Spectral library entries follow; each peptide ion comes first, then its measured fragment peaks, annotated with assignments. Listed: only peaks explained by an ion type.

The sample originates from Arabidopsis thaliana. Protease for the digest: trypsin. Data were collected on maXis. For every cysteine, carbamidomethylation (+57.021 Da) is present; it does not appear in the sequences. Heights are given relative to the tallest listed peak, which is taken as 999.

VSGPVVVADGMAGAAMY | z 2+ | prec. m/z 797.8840
539.318 : 999 b6; 638.384 : 781 b7; 313.120 : 772 y2; 440.248 : 648 b5; 1282.641 : 608 b15
1012.512 : 480 b11; 881.465 : 338 b10; 1211.603 : 321 b14; 422.237 : 308 b5-H2O; 511.323 : 305 a6
1083.546 : 295 b12; 1140.563 : 295 b13; 341.180 : 263 b4; 583.253 : 239 y6; 521.305 : 216 b6-H2O
412.254 : 197 a5; 244.092 : 164 ADG internal; 1193.599 : 147 b14-H2O; 313.187 : 146 a4; 824.453 : 146 b9
620.374 : 142 b7-H2O; 331.142 : 137 MAGA internal; 384.157 : 129 y3; 353.215 : 125 GPVV internal
Assignment confidence: 99%